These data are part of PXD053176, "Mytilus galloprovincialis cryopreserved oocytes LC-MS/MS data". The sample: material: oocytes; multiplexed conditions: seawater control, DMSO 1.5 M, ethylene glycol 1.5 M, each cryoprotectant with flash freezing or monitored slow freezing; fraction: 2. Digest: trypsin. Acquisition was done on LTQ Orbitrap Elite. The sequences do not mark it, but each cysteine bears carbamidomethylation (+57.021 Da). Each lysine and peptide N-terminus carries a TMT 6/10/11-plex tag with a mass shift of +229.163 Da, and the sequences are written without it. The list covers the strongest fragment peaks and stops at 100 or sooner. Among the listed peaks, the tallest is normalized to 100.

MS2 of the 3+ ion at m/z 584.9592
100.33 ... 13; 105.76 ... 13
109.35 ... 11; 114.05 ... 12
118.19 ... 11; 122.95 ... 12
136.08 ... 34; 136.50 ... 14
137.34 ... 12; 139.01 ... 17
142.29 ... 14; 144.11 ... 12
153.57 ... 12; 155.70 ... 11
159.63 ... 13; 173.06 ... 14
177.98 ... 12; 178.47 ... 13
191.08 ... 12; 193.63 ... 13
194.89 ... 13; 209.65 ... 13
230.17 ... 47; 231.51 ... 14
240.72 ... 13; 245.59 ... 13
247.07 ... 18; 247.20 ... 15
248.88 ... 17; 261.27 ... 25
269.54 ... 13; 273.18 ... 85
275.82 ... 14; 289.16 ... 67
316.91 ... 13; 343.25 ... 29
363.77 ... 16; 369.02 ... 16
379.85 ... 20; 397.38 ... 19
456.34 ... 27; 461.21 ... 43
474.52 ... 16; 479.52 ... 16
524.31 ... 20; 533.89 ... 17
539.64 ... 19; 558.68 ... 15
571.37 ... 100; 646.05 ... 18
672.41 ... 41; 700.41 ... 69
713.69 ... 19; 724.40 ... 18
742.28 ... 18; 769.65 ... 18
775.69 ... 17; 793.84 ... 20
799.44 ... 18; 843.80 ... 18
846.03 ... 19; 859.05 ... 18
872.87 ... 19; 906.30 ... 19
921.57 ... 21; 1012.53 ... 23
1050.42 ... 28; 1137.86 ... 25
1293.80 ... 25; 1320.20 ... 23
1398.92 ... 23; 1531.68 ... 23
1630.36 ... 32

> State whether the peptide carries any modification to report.
No.

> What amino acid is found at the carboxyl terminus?
Arginine, R.

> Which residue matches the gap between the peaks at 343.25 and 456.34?
The separation is 113.09, consistent with leucine or isoleucine (L/I) at residue mass 113.08.

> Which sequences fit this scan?
LIDELNSYDGDNR
Posterior probability: 0.98
Other contenders: none

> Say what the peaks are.
mz,ion
136.08,immonium Y
230.17,intact tag
289.16,y2
343.25,b1
456.34,b2
461.21,y4
571.37,b3
672.41,a4
700.41,b4

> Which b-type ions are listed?
b1, b2, b3 and b4.

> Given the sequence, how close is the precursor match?
With a calculated m/z of 584.9582, the error comes to +1.6 ppm.

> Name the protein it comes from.
CD109 antigen (MGAL_10B009140, A0A8B6GYA0), residues 625 to 637.

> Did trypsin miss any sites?
Missed cleavages: none.